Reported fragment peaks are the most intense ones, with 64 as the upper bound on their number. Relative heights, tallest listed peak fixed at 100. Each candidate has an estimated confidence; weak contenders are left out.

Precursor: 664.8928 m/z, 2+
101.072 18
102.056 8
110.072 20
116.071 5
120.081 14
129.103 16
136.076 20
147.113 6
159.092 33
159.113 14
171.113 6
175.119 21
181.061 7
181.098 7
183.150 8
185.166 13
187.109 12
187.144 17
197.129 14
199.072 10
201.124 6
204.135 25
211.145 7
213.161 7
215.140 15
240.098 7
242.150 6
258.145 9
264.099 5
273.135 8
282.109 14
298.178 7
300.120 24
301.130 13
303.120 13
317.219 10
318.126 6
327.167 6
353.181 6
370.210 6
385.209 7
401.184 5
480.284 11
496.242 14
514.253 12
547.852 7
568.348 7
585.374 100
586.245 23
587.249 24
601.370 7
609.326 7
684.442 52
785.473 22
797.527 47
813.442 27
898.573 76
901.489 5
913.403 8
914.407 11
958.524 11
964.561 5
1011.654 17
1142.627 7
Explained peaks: a1+ at 102.06; y1+ at 175.12; b2-H2O+ at 199.07; b3-H2O+ at 300.12; b5-H2O+ at 514.25; y10-H2O++ at 547.85; y5-NH3+ at 568.35; y5+ at 585.37; y6+ at 684.44; y7+ at 797.53; y8+ at 898.57; y9+ at 1011.65
Top candidate: ESTLTLVPLLSR
Probability: 0.99
Mods: none
Calculated mass: 1327.7711 Da
Precursor error: -0.1 ppm
Cleavages seen: 6 of 11
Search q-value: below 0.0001
From protein: GB1/RHD3-type G domain-containing protein (SEY1, A0A4U9FDA6)
Species: Gibberella zeae
Order not shown by the fragments: E1-T3, P8-S11

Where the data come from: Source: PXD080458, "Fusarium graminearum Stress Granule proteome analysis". This one is from Fusarium graminearum. The sample: extract: stress granule-enriched fraction. The digest was prepared with trypsin. MS used: Q Exactive.